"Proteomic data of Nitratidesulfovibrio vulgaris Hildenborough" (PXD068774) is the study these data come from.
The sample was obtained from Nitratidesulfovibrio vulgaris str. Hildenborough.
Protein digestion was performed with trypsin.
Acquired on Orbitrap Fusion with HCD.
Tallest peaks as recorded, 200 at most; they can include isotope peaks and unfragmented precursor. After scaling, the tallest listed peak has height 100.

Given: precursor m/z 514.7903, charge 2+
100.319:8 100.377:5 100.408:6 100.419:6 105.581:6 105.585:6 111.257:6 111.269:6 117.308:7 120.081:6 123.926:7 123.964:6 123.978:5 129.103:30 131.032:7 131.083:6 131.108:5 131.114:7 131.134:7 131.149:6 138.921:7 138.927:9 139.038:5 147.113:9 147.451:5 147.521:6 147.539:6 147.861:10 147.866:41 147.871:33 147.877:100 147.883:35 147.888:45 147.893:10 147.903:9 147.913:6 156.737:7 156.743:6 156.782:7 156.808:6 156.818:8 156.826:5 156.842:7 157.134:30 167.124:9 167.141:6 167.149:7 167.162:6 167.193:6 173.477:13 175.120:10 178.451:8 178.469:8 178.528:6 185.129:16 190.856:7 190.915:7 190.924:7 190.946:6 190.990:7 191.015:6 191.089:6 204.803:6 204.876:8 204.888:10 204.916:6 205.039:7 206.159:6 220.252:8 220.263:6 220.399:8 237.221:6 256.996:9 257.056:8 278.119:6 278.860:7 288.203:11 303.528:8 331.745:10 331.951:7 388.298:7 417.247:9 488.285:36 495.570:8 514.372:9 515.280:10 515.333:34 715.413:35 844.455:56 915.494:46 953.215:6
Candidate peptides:
- LAEALDQLR [0.98]
Elemental formula: C44H77N13O15
Calculated monoisotopic mass: 1027.5662 Da
Matched intensity: 19%
Bond coverage: 5 of 8
Source protein: Efflux transporter, RND family, MFP subunit (DVU_0058, Q72G05)
Stretches of unproven order: A4-Q7
Matched peaks: a2 157.134; y1 175.120; b2 185.129; y2 288.203; y6 715.413; y7 844.455; y8 915.494